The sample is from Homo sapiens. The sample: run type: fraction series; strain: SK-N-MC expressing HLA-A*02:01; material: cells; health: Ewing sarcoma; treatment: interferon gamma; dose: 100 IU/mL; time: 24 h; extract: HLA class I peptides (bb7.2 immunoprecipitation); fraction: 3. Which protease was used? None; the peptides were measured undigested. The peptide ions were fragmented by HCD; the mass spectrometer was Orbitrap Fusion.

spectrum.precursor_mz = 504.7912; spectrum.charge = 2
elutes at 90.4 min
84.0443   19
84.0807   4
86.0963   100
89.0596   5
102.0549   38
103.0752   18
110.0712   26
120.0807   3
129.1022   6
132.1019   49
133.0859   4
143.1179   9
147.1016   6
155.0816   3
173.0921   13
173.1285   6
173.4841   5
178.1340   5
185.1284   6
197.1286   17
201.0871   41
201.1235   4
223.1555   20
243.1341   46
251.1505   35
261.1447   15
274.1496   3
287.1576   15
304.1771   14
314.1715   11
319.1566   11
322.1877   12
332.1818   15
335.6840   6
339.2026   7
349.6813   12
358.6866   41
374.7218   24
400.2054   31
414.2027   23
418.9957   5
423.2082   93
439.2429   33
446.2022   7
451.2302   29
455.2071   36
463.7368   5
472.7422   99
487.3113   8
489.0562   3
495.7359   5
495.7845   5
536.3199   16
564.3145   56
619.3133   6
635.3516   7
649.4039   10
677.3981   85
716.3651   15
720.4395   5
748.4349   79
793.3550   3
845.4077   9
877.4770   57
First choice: HLAELIAEL
Conf.: very strong
Elemental formula: C46H77N11O14 | Theoretical neutral mass: 1007.5651 Da | Mass error: +2.7 ppm | Intensity explained: 62% | Cleavages seen: 7 of 8 | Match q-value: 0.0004 | Protein: E3 ubiquitin-protein ligase TRIM11 (TRIM11, Q96F44) | Residues: 224-232 | Protein's organism: Homo sapiens | Precursor neutral mass: 1007.568 Da | Order taken from the database: H1-L2
Assigned peaks:
immonium E-H2O 84.0443
immonium L/I 86.0963
immonium E 102.0549
immonium H 110.0712
y1 132.1019
internal AE-CO 173.0921
internal LA 185.1284
internal AE 201.0871
a2 223.1555
y2-H2O 243.1341
b2 251.1505
y2 261.1447
b3-H2O 304.1771
y3-H2O 314.1715
b3 322.1877
y3 332.1818
b6^2 339.2026
b7^2 374.7218
b8^2 439.2429
b4 451.2302
p-H2O^2 495.7845
a5 536.3199
b5 564.3145
a6 649.4039
b6 677.3981
a7 720.4395
b7 748.4349
b8 877.4770